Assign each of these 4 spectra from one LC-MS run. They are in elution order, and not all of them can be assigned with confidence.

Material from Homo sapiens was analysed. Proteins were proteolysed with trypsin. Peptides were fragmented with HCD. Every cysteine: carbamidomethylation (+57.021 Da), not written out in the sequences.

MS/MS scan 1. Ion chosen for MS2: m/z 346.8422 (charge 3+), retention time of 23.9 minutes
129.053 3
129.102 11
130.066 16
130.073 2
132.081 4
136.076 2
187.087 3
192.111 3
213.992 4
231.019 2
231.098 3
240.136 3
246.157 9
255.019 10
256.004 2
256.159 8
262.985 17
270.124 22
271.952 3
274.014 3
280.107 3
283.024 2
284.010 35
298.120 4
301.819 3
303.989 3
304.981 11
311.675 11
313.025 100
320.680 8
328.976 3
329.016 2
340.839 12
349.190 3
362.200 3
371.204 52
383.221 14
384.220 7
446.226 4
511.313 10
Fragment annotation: 246.157 (y2 +AR); 383.221 (y3 +H); 192.111 (y3^2+); 511.313 (y4 +K); 256.159 (y4^2+); 320.680 (y5^2+ +E); 371.204 (y6^2+ +T); 298.120 (b2 +(pyro)-QW); 311.675 (y5-H2O^2+); 362.200 (y6-H2O^2+); 280.107 (b2-H2O); 270.124 (a2); 340.839 (p-H2O^3+)
Assignment: (pyro)-QWTEKHAR (prob. 99%)
Precursor mass error: +0.5 ppm
Observed mass: 1037.505 Da

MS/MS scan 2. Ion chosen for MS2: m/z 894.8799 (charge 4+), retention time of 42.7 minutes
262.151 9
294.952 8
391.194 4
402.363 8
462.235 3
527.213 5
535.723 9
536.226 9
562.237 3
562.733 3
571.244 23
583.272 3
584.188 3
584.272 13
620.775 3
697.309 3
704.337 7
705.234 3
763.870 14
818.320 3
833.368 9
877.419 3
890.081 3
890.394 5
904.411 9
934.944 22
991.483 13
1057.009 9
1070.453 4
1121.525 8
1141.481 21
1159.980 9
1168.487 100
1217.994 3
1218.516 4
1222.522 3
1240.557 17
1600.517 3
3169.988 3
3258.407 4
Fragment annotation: 262.151 (y2 +SR); 391.194 (y3 +E); 462.235 (y4 +A); 704.337 (y6 +NQ); 833.368 (y7 +E); 904.411 (y8 +A); 1168.487 (y21^2+); 1217.994 (y22^2+ +V); 583.272 (b5); 697.309 (b6 +N); 1070.453 (b11); 1141.481 (b12 +A); 1240.557 (b13 +V); 1159.980 (y21-NH3^2+); 1222.522 (b13-H2O); 584.272 (int(PSGNEV))
Assignment: QEPEVNGGSGDAVPSGNEVSENMEEEAENQAESR as its M+1 isotope (prob. 90%)
Observed mass: 3575.490 Da (M+1 peak)

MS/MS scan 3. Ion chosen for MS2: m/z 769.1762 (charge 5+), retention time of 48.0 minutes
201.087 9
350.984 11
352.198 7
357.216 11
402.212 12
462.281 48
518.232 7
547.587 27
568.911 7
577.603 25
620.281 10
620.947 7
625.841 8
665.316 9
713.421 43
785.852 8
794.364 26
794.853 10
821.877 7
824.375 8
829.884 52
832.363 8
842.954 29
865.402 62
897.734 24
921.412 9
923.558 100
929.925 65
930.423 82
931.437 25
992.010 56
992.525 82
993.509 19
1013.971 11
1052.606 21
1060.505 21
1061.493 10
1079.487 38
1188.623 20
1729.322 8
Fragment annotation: 713.421 (y6); 357.216 (y6^2+); 923.558 (y8 +PL); 462.281 (y8^2+); 1052.606 (y9 +E); 992.010 (y18^2+); 665.316 (b12^2+); 794.364 (b15^2+ +NGS); 829.884 (b16^2+ +A); 865.402 (b17^2+ +A); 929.925 (b18^2+ +E); 620.281 (b18^3+); 1013.971 (b20^2+ +PA); 1079.487 (b21^2+ +M); 930.423 (b27^3+); 785.852 (b15-NH3^2+); 921.412 (b18-NH3^2+); 201.087 (int(AE))
Assignment: HHPSNKEEEGLANGSAAEPAMPNTYGVEPLPQEVLK as its M+1 isotope (prob. 55%); else HHPSNKEEEGLANGSAAEPAMPN(deam)TYGVEPLPQEVLK (prob. 30%)
Either deamidation, or the instrument picked a heavier isotope.
Observed mass: 3840.845 Da (M+1 peak)

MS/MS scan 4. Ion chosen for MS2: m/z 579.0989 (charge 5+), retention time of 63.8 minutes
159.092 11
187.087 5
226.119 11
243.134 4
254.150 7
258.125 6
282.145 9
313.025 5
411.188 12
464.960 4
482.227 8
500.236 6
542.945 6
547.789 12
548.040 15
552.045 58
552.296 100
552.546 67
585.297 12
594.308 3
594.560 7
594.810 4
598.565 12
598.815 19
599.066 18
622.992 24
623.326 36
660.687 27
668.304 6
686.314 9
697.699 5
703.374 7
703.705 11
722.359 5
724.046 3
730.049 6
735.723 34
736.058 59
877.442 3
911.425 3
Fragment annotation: 722.359 (y6); 877.442 (y15^2+); 585.297 (y15^3+); 622.992 (y16^3+ +L); 660.687 (y17^3+ +L); 703.374 (y18^3+ +Q); 735.723 (y19^3+ +P); 500.236 (b5); 686.314 (b6 +W); 911.425 (b8 +PQ); 282.145 (b3-H2O); 411.188 (b4-H2O); 482.227 (b5-H2O); 668.304 (b6-H2O); 159.092 (W immonium); 623.326 (y16^3+ isotope); 703.705 (y18^3+ isotope); 736.058 (y19^3+ isotope)
Assignment: EGLEAWPQLLQLLQHSTHSPHSPER as its M+1 isotope (prob. 90%)
Observed mass: 2890.458 Da (M+1 peak)